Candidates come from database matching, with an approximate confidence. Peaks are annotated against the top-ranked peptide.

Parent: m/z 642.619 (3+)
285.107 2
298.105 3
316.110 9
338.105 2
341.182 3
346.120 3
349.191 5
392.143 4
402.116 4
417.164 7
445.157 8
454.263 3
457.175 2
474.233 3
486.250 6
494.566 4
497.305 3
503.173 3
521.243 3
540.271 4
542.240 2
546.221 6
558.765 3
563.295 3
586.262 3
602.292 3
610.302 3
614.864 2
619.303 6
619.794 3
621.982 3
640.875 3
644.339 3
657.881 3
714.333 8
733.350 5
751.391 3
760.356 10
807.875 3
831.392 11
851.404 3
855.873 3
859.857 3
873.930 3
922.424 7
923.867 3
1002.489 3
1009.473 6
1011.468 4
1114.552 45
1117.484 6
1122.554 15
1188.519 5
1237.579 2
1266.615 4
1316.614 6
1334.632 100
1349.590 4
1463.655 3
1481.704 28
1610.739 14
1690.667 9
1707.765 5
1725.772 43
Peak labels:
349.191,y(3) +MAK
486.250,y(4) +H
714.333,y(6) +NN
851.404,y(7) +H
922.424,y(8) +A
1009.473,y(9) +S
1122.554,y(10) +L
1237.579,y(11) +D
1334.632,y(12) +P
1481.704,y(13) +F
1610.739,y(14) +E
1725.772,y(15) +D
316.110,b(3) +AED
445.157,b(4) +E
1316.614,y(12)-H2O
1707.765,y(15)-H2O
298.105,b(3)-H2O
1690.667,b(15)-H2O
417.164,a(4)
Best candidate: AEDEFPDLSAHNNHMAK [99%]
Mods: none
Matched intensity: 58%
Bond coverage: 12 of 16
Source protein: Creatine kinase B-type (CKB, P12277)
Cleavage: one end was not made by the enzyme
Order taken from the database: A1-E2, M15-K17

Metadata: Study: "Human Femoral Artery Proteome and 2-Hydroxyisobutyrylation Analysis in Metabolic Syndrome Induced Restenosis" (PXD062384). Organism: Homo sapiens. The sample was digested using trypsin. The peptides were measured on timsTOF Pro. The software merged each recognised isotope cluster into one peak at charge 1.